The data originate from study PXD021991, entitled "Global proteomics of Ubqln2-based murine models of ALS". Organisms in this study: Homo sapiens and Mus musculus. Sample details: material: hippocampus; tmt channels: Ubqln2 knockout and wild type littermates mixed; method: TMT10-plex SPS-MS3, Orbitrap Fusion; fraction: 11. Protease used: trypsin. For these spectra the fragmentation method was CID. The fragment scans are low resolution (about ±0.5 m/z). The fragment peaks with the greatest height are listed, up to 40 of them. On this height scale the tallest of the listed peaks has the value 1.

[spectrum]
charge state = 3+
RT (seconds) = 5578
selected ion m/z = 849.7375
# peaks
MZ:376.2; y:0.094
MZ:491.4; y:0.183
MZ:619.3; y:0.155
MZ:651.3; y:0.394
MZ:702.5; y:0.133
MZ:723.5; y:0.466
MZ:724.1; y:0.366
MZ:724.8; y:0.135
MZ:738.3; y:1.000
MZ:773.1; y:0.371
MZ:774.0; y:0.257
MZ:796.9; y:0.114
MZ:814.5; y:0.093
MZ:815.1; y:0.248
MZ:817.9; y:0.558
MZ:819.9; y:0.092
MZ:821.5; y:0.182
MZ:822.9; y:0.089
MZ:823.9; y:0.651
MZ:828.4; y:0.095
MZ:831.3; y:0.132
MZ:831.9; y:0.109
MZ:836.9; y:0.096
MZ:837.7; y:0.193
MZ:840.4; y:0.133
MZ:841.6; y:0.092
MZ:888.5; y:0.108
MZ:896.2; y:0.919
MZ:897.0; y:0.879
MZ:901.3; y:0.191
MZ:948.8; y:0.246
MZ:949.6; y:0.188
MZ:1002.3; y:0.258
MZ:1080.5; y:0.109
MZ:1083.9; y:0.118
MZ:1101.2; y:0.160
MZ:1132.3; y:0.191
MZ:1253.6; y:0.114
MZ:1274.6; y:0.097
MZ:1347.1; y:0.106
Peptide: [+229.1629]-GESDSYTYSQVVTYSC[+57.0215]DK[+229.1629]
Reliability: 99%
PTMs: a TMT 6/10/11-plex tag on the N-terminus, carbamidomethylation on C16 and a TMT 6/10/11-plex tag on K18; Formula: C104[13C]8H169N23[15N]2O40S; Theoretical neutral mass: 2546.1888 Da; Precursor mass error: +0.7 ppm; Matched intensity: 53%; Bond coverage: 9 of 17; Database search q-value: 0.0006; From protein: Complement decay-accelerating factor, GPI-anchored (Cd55, Q61475); Residues: 238-255; Order not fixed by the main ion series: G1-Y6, T7-Y8, S9-V11
What each peak is: 376.2 y1, 491.4 y2, 651.3 y3, 723.5 b11 2+, 738.3 y4, 773.1 b12 2+, 823.9 b13 2+, 831.3 y12-H2O 2+, 840.4 y12 2+, 896.2 b14-H2O 2+, 901.3 y5, 948.8 b15 2+, 1002.3 y6, 1101.2 y7, 1132.3 b8